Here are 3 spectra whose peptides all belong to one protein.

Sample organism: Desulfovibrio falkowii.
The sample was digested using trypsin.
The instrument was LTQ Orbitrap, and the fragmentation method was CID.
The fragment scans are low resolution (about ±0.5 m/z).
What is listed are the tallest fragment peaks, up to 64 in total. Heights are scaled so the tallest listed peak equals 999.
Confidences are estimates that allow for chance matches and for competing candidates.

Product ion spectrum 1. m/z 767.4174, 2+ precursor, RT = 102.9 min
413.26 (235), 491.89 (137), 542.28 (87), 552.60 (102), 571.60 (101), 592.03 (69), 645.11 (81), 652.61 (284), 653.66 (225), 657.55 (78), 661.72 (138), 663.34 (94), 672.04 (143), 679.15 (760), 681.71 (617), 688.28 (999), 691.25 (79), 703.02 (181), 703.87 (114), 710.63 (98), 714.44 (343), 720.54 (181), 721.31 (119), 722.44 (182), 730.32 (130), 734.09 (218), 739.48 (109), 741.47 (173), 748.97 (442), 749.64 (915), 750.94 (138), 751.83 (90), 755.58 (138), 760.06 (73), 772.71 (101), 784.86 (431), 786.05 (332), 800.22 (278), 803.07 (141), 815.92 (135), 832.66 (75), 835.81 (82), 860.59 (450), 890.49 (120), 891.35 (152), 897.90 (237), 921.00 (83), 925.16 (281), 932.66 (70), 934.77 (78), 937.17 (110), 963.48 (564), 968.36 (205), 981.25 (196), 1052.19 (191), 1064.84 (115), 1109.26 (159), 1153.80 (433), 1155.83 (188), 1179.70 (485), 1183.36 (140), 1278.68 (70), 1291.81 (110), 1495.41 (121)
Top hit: SAPVDTPLGTLTFSK
Assignment confidence: highly likely, 90%
What each peak is: y9 (963.48), y10 (1064.84), y11 (1179.70), y12 (1278.68), y13++ (688.28), b12 (1153.80)

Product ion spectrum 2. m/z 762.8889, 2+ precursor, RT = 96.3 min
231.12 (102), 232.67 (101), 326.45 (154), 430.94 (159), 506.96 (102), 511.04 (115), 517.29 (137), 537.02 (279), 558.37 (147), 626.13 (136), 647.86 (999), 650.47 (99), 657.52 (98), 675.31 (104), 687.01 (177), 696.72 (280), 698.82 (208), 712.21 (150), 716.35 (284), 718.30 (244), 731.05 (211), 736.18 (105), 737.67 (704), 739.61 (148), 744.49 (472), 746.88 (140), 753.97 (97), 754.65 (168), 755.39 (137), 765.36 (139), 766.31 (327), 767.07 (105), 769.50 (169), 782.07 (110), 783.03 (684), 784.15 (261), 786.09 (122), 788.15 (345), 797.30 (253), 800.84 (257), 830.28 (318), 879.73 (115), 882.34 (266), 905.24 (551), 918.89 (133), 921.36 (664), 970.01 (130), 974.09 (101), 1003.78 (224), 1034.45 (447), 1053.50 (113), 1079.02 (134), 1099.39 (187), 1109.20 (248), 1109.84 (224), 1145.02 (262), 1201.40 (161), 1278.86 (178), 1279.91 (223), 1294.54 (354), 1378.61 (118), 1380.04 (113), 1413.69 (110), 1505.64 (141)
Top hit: TGDAAGMALSIYQVK
Assignment confidence: almost certain, 99%
What each peak is: y4 (537.02), y5 (650.47), y8 (921.36), y10 (1109.20), y12++ (626.13), y14++ (712.21), b9 (788.15), b14 (1378.61), precursor-H2O++ (753.97)

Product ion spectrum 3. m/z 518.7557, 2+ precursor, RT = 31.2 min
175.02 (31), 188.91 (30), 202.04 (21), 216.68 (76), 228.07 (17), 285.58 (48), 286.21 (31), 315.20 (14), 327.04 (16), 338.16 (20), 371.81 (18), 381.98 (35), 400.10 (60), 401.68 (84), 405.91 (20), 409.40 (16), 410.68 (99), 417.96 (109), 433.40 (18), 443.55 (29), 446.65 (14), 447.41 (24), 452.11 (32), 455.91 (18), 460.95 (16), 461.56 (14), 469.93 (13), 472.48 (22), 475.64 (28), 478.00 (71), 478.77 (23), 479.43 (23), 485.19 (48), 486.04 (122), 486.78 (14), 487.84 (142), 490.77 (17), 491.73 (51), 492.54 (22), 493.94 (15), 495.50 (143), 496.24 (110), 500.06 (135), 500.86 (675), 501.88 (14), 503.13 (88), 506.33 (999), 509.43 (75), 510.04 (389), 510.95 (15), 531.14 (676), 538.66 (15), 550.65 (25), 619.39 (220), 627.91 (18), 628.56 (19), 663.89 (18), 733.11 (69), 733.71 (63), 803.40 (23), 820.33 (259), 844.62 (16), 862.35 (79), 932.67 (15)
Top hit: DTSNLPAYR
Assignment confidence: almost certain, 99%
What each peak is: y1 (175.02), y2 (338.16), y4 (506.33), y5 (619.39), y7 (820.33), y7++ (410.68), b4 (417.96), b5 (531.14), b8 (862.35), y7-NH3 (803.40), y7-H2O++ (401.68), b3-H2O (286.21), b4-H2O (400.10), a2 (188.91), a5 (503.13), precursor-H2O++ (510.04)

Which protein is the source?
Branched-chain amino acid ABC transporter substrate-binding protein (Defa_08580, A0ABQ0E7C3).

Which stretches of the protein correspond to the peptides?
DTSNLPAYR (276-284), SAPVDTPLGTLTFSK (333-347), TGDAAGMALSIYQVK (348-362).

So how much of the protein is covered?
A total of 39 of 376 residues (10%).